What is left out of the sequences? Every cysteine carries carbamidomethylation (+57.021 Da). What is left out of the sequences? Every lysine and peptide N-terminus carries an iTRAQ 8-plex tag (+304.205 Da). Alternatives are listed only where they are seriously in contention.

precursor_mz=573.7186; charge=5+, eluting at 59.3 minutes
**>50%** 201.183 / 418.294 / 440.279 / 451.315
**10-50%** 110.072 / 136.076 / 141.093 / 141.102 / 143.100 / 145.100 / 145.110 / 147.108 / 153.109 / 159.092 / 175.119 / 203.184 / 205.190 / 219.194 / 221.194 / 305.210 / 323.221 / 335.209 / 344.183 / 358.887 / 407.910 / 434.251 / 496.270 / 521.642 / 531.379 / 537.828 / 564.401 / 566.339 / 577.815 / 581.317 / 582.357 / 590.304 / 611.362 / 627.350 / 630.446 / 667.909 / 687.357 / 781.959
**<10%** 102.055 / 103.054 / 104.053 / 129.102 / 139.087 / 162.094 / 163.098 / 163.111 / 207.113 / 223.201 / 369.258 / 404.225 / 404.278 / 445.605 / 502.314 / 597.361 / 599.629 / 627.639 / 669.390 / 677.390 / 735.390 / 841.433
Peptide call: KHEAFLLDLNSFGDSMK
Estimated confidence: confident, 99%
PTMs: only the fixed ones
Formula: C108[13C]21H206N31[15N]3O36S
Monoisotopic mass: 2863.5670 Da
Precursor error: -3.6 ppm
Share of listed intensity explained: 33%
Protein: Spectrin alpha chain, erythrocytic 1 (SPTA1, P02549)
Residues: 940-956
Taxon: Homo sapiens
Neutral mass: 2863.557 Da
Stretches of unproven order: H2-E3, L7-D8, L9-F12, G13-D14
What each peak is: imm(E) (102.055), imm(M) (104.053), imm(H) (110.072), tag ion (305.210), b3+++ (335.209), b4+++ (358.887), b1++ (369.258), b5+++ (407.910), b6+++ (445.605), y1 (451.315), b3++ (502.314), b8+++ (521.642), b4++ (537.828), y2 (582.357), b5++ (611.362), b6++ (667.909), y3 (669.390), b8++ (781.959), y5 (841.433)

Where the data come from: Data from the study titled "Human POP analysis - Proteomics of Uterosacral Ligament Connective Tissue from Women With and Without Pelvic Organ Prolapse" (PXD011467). The sample derives from Homo sapiens. Experimental condition: material: uterosacral ligament connective tissue. Digestion of the proteins employed trypsin. What were the spectra measured on? Q Exactive.